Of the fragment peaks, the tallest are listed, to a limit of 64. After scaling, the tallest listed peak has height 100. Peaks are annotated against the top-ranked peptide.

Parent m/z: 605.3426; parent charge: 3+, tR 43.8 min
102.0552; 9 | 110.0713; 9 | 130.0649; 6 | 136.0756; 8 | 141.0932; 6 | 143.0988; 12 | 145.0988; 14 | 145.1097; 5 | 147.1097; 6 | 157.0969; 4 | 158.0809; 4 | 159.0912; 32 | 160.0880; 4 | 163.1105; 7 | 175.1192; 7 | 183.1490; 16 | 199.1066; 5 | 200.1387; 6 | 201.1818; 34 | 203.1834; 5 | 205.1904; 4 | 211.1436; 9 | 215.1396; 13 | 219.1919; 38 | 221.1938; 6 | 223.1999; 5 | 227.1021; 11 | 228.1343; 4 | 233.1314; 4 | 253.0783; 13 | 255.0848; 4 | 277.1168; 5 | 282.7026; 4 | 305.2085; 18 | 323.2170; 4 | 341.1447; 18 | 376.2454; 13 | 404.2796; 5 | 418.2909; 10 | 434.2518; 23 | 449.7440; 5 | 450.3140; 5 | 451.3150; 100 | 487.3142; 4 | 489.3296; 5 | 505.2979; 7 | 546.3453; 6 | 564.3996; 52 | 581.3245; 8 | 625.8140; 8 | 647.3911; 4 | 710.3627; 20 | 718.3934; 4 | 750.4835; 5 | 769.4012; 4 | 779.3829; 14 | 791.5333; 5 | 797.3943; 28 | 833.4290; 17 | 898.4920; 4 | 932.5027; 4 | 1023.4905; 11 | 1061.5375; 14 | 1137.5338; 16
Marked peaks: 451.3150: y1 +K[+304.2054] | 564.3996: y2 +L | 282.7026: y2(2+) | 791.5333: y4 +NL | 434.2518: b1 +[+304.2054]-E | 581.3245: b2 +F | 710.3627: b3 +E | 797.3943: b4 +S | 1023.4905: b6 +PE | 1137.5338: b7 +N | 779.3829: b4-18 | 769.4012: a4 | 341.1447: int(PEN) | 102.0552: imm. E | 305.2085: tag ion
Assignment: [+304.2054]-EFESPENLLK[+304.2054] [0.99]
PTMs: an iTRAQ 8-plex tag on the N-terminus and an iTRAQ 8-plex tag on K10; Elemental formula: C68[13C]14H132N18[15N]2O25; Calculated monoisotopic mass: 1813.0083 Da; Share of listed intensity explained: 44%; Backbone bonds with an ion: 8 of 9; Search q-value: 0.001; Residues whose order the peaks leave open: P5-E6

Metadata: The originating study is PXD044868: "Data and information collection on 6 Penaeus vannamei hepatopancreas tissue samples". The sample originates from Penaeus vannamei. Sample conditions: material: hepatopancreas; treatment: white spot syndrome virus infection; time: 12 h post infection. The protein sample was treated with trypsin for digestion. The data come from Q Exactive HF.